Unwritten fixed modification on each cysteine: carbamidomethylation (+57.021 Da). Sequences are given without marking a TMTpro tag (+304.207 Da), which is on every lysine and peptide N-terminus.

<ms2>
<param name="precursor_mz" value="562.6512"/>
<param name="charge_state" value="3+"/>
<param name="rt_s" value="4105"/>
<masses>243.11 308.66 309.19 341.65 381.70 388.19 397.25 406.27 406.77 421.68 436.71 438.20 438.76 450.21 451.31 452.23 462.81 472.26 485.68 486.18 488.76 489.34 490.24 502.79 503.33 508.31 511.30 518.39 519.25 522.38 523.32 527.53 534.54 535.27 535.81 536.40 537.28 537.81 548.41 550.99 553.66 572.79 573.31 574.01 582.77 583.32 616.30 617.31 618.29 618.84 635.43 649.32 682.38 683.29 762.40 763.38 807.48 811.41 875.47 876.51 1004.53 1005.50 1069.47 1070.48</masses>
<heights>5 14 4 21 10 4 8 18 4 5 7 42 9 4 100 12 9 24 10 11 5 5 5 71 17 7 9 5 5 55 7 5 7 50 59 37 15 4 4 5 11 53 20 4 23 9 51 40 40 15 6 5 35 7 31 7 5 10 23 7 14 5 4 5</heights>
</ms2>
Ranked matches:
1. DATGLLECAK (99%)
Modifications: only the fixed ones | Matched intensity: 49% | Bond coverage: 6 of 9 | Taxon: Streptomyces formicae
What each peak is: 341.65 (y3++) | 381.70 (b5++) | 406.27 (y4++) | 438.20 (b6++) | 451.31 (y1) | 452.23 (y1 iso1) | 462.81 (y5++) | 502.79 (b7++) | 519.25 (y6++) | 522.38 (y2) | 523.32 (y2 iso1) | 582.77 (b8++) | 618.29 (b9++) | 649.32 (b4) | 682.38 (y3) | 683.29 (y3 iso1) | 762.40 (b5) | 763.38 (b5 iso1) | 811.41 (y4) | 875.47 (b6) | 876.51 (b6 iso1) | 1004.53 (b7) | 1005.50 (b7 iso1)

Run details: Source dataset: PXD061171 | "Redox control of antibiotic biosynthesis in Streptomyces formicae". In terms of species, the sample is from Streptomyces formicae. Conditions of this sample: material: whole-cell biomass; medium: SFM agar; time: 5 days growth. Proteolytic enzyme: trypsin. Mass spectrometer: Orbitrap Eclipse. Fragmentation method: CID. Low-resolution MS/MS; allow 0.5 m/z on fragment masses.